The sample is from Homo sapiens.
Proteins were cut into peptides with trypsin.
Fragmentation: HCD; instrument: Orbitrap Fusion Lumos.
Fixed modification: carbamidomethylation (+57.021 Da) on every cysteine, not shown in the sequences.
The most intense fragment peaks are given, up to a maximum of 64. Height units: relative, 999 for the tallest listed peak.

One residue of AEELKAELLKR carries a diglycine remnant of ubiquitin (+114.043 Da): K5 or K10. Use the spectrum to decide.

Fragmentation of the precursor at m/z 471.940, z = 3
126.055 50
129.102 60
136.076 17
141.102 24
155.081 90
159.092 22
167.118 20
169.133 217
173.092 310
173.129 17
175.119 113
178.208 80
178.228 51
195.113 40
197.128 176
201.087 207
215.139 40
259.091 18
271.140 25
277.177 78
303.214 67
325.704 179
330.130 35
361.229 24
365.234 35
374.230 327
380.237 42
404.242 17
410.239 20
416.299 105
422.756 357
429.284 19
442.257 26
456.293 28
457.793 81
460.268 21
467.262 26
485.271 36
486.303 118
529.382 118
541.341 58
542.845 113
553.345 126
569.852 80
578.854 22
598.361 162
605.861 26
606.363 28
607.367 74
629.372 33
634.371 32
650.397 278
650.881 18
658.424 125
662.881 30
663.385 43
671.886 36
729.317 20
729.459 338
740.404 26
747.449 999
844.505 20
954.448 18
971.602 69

The site is K5, that is, AEELK[GG]AELLKR. The assignment to K5 agrees with y_4 at 529.382, y_5 at 658.424 and y_6 at 729.459, while the assignment to K10 does not.

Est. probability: 0.99
Peak labels:
  175.119 y_1
  303.214 y_2
  416.299 y_3
  529.382 y_4
  658.424 y_5
  729.459 y_6
  365.234 y_6²⁺
  971.602 y_7
  486.303 y_7²⁺
  542.845 y_8²⁺
  607.367 y_9²⁺
  671.886 y_10²⁺
  201.087 b_2
  330.130 b_3
  598.361 y_9-H2O²⁺
  662.881 y_10-H2O²⁺
  173.092 a_2
  467.262 int(ELK[GG]-H2O)
  485.271 int(ELK[GG])
  663.385 y_10-H2O²⁺ iso1
Probably co-isolated: VPPPPPIAR (2+), giving b_2 197.128, y_4 456.293, y_5 553.345, y_6 650.397, y_7 747.449, y_8 844.505